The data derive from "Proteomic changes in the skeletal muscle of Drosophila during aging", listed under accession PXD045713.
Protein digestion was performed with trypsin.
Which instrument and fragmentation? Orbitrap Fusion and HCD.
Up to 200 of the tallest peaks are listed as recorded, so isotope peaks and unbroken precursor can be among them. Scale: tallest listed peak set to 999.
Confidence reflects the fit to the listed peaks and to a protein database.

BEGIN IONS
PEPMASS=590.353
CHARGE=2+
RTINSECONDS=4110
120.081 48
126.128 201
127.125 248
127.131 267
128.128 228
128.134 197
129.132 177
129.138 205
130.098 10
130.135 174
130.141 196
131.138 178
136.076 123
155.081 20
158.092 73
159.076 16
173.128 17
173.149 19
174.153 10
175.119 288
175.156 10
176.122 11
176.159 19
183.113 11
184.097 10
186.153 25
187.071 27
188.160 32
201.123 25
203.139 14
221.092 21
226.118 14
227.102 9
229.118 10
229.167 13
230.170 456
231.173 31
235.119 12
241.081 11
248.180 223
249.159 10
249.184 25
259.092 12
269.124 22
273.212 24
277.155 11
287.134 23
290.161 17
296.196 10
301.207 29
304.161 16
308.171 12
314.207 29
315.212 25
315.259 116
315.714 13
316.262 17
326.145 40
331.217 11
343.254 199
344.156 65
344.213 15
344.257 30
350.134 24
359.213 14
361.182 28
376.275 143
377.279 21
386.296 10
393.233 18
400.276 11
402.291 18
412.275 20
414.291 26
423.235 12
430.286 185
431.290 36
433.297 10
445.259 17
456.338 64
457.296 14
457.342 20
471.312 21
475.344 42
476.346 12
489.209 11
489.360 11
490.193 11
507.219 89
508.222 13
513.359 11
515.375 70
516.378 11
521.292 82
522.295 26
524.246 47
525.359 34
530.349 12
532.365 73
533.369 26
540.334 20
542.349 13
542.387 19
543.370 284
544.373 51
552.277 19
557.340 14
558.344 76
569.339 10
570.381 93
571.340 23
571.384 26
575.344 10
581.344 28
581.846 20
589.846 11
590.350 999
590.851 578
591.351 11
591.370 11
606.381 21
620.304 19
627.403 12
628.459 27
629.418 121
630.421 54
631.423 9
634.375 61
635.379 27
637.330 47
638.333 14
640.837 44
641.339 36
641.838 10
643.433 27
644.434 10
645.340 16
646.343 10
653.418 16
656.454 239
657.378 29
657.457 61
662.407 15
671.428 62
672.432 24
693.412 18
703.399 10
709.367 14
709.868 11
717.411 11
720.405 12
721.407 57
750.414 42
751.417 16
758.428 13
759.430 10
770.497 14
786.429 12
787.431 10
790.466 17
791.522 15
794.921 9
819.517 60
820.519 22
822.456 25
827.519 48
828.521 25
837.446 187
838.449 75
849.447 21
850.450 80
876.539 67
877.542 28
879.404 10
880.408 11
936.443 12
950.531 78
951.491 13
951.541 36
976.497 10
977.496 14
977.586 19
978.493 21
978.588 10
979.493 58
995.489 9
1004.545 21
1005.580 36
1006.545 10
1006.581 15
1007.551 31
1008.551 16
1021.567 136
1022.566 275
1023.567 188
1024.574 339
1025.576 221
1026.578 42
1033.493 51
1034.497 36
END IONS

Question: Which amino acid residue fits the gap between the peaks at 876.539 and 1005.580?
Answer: The residue matching the gap of 129.041 is glutamate (E), residue mass 129.043.

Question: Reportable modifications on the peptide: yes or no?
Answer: Yes. To be listed: a TMT 6/10/11-plex tag on the N-terminus.

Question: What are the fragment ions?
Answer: precursor²⁺ 590.35, precursor²⁺ 13C 590.85, intact tag 230.17, y1 175.12, b3 543.37, reporter ion 127.13, reporter ion 127.13, b4 656.45, reporter ion 128.13, reporter ion 129.14, reporter ion 126.13, b1 343.25, reporter ion 128.13, reporter ion 130.14, y7 837.45, b2 430.29, reporter ion 131.14, reporter ion 129.13, reporter ion 130.14, Imm-Y 136.08, a1 315.26, y4-NH3 507.22, y7 13C 838.45, y1-NH3 158.09, a3 515.38, b6 876.54, y3-NH3 344.16, b4 13C 657.46, b5 819.52, b3 13C 544.37, y4 524.25, y5 637.33, y6 750.41, b2 13C 431.29, b7 1005.58, b3-H2O 525.36, intact tag 13C 231.17, b1 13C 344.26, int(SII) 314.21, y3 361.18, b6 13C 877.54, precursor-H2O²⁺ 581.34, a4 628.46, int(YGE) 350.13, y2-NH3 287.13, b5 13C 820.52, precursor-H2O²⁺ 13C 581.85, b2-H2O 412.28, y5-NH3 620.30, a7 977.59, a2 402.29, a1 13C 316.26, y6 13C 751.42, y2 304.16, a5 791.52, b7 13C 1006.58, y5 13C 638.33, y4-NH3 13C 508.22, y1 13C 176.12, a3 13C 516.38, precursor²⁺ 13C2 591.35, int(SII-H2O) 296.20, a7 13C 978.59

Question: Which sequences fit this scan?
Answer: [+229.1629]-LSIIYGER - high, 99%